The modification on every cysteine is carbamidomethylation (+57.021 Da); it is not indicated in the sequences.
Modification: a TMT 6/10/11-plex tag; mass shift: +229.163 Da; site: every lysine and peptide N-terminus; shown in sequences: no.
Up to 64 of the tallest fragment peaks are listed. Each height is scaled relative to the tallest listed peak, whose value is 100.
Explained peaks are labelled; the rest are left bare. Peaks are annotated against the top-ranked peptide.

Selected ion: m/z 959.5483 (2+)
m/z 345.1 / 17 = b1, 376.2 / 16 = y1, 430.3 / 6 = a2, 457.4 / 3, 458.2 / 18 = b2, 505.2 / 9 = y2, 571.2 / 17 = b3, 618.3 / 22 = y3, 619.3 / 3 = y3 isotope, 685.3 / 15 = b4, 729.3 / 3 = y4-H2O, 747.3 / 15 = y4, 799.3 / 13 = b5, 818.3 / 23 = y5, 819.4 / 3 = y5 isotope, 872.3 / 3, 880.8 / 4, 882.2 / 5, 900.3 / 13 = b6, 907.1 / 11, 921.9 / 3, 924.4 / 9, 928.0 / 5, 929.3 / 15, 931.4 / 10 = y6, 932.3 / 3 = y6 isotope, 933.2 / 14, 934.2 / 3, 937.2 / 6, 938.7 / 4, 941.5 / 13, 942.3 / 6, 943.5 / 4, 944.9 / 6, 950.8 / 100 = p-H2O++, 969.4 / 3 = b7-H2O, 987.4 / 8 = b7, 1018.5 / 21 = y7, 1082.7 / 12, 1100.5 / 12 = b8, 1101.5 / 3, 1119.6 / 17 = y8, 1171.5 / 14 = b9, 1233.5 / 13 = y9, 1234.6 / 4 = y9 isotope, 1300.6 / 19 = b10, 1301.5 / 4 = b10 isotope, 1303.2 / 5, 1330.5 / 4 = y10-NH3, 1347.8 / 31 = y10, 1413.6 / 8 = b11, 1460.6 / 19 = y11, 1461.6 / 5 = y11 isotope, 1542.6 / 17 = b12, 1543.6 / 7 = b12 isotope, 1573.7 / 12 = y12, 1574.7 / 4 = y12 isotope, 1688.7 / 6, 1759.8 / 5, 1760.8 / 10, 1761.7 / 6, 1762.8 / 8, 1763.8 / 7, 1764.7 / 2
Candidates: {"DIINNTSLAELEK": 0.99}
Elemental formula: C78[13C]8H146N18[15N]2O28
Precursor mass error: -0.2 ppm
Bond coverage: 12 of 12
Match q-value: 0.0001
Measured neutral mass: 1917.082 Da

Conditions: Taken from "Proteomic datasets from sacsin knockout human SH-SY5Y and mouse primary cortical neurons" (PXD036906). The biological material was derived from Mus musculus. Digestion: trypsin. Dissociation method: CID. MS2 resolution: low (0.5 m/z tolerance).